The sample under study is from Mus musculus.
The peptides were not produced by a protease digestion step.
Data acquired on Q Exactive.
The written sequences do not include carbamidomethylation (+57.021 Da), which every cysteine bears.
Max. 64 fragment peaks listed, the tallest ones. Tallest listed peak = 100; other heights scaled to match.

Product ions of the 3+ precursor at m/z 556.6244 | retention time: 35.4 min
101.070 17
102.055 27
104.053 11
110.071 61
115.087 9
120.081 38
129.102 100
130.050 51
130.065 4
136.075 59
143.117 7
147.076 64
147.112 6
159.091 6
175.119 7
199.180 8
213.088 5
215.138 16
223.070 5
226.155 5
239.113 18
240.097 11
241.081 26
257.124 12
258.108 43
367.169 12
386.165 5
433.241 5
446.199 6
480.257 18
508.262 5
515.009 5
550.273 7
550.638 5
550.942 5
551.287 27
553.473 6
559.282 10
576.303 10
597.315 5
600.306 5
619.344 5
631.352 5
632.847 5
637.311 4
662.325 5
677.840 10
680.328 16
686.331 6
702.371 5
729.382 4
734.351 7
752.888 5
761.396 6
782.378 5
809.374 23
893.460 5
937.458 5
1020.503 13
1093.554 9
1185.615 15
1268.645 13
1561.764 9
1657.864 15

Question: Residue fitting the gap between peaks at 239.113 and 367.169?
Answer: With a residue mass of 128.059, glutamine (Q) matches the gap of 128.056.

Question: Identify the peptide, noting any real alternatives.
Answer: HTQLAEEKTLLQEQ
P(correct): 99%

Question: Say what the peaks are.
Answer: 147.076 y1+, 110.071 imm(H), 130.050 y1-NH3+, 258.108 y2-H2O+, 551.287 b5+, 102.055 imm(E), 809.374 b7+, 239.113 b2+, 480.257 b4+, 101.070 imm(Q), 215.138 int. TL, 680.328 b6+, 1020.503 b9-H2O+, 367.169 b3+, 559.282 y9++, 576.303 b10++, 550.273 y9-H2O++, 761.396 b13++, 662.325 b6-H2O+, 752.888 b13-NH3++, 632.847 b11++, 937.458 b8+, 550.942 p-NH3+++, 386.165 y3-H2O+

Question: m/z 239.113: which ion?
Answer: m/z 239.113 is b2+: the first 2 residues (HT), charge 1+.

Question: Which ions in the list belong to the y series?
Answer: y1 and y9.